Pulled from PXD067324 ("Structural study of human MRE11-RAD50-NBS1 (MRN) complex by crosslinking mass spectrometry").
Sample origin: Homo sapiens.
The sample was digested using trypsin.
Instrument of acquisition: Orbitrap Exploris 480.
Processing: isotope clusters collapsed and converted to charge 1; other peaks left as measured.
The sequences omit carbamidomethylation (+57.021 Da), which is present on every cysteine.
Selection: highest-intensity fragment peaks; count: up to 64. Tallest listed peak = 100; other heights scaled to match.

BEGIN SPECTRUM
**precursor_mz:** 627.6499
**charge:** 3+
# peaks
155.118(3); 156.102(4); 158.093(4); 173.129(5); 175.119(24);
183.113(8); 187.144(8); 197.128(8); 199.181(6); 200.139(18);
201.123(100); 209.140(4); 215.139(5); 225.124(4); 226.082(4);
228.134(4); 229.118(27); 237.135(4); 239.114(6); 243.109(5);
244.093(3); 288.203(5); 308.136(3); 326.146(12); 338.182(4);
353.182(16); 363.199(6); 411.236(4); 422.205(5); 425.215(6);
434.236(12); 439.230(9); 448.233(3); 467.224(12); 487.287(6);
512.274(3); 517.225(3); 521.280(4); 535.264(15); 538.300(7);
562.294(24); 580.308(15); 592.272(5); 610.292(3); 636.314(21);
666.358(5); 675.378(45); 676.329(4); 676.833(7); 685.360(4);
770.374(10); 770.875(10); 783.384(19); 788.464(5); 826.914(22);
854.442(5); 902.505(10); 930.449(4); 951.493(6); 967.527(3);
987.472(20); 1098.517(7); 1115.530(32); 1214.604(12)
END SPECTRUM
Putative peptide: N[+0.9840]LLSTHVQGFFTSCLR
Confidence in the match: probable
Could also be: none
Modifications: deamidation on N1 | Share of listed intensity explained: 60% | Bond coverage: 13 of 15 | From protein: Serine-protein kinase ATM (ATM, Q13315) | Residues: 1860-1875 | Taxon: Homo sapiens | Observed mass: 1879.928 Da | Stretches of unproven order: N1-L2, S4-T5
Fragment annotation: 158.093 y1-17, 175.119 y1, 200.139 int. VQ-28, 201.123 a2, 209.140 int. HV-28, 228.134 int. VQ, 229.118 b2, 237.135 int. HV, 239.114 int. TH, 288.203 y2, 308.136 int. STH-18, 326.146 int. STH, 338.182 int. THV, 425.215 int. STHV, 439.230 b8-17(2+), 448.233 y3, 512.274 b5-18, 535.264 y4, 636.314 y5, 676.329 y11(2+), 770.374 y13(2+), 770.875 y13(2+) M+1, 783.384 y6, 826.914 y14(2+), 930.449 y7, 951.493 b9, 987.472 y8, 1115.530 y9, 1214.604 y10